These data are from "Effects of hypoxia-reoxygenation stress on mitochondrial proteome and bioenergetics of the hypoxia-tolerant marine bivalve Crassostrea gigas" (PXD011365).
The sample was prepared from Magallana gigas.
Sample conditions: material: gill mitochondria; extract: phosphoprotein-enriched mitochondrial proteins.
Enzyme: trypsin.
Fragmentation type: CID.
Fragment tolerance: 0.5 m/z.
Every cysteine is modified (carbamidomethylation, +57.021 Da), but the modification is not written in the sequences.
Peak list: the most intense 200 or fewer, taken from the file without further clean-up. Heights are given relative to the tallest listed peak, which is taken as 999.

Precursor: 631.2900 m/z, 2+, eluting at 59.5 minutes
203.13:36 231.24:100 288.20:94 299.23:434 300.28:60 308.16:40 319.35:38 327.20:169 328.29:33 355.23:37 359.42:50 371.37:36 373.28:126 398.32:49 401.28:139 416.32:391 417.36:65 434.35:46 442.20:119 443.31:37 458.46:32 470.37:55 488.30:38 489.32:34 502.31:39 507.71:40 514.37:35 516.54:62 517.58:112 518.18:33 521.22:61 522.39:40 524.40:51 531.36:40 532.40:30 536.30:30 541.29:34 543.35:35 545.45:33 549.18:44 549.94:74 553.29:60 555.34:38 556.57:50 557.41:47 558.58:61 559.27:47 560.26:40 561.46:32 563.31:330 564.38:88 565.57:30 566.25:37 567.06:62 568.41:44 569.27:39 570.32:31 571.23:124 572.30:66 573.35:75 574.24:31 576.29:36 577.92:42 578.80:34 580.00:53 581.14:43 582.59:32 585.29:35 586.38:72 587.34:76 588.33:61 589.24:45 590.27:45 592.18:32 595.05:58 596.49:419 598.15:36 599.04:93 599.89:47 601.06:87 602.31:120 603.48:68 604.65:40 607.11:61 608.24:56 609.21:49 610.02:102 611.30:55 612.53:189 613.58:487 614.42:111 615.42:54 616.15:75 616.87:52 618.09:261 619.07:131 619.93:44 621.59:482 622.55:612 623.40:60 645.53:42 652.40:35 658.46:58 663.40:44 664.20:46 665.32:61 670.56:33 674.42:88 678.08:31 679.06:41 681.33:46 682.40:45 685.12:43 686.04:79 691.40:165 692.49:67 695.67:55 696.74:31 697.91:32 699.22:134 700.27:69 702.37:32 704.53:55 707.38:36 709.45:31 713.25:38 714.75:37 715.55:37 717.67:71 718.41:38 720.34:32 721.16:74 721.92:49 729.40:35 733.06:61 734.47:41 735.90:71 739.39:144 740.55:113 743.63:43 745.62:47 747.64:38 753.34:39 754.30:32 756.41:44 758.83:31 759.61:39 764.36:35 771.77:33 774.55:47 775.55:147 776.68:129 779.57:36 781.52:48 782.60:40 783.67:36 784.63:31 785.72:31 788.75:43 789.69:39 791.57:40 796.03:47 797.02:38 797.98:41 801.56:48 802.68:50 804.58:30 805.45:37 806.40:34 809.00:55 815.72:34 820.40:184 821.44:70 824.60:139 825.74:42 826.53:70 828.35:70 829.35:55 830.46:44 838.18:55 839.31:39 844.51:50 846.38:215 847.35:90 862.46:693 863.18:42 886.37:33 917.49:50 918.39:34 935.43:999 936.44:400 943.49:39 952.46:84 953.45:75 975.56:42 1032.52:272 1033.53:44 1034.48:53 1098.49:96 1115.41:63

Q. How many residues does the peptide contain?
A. 10 residues.

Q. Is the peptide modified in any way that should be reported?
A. No, none.

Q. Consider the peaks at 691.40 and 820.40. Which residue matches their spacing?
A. For a gap of 129.00, the match is glutamate (E), with residue mass 129.04.

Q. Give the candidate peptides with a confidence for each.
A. YYDEQFPTAK
Probability correct: 99%

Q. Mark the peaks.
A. 416.32 y4, 563.31 y5, 691.40 y6, 820.40 y7, 935.43 y8, 1098.49 y9, 327.20 b2, 442.20 b3, 571.23 b4, 699.22 b5, 846.38 b6, 943.49 b7, 674.42 y6-17, 917.49 y8-18, 828.35 b6-18, 299.23 a2, 622.55 parent-18(2+), 417.36 y4 iso1, 443.31 b3 iso1, 564.38 y5 iso1, 692.49 y6 iso1, 700.27 b5 iso1, 821.44 y7 iso1, 847.35 b6 iso1, 936.44 y8 iso1

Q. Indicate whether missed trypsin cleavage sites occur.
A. Missed sites: 0.

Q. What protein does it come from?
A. Coatomer subunit zeta (CGI_10027384, K1Q6U0), residues 30 to 39; the same sequence is also encoded elsewhere (other genes: 2).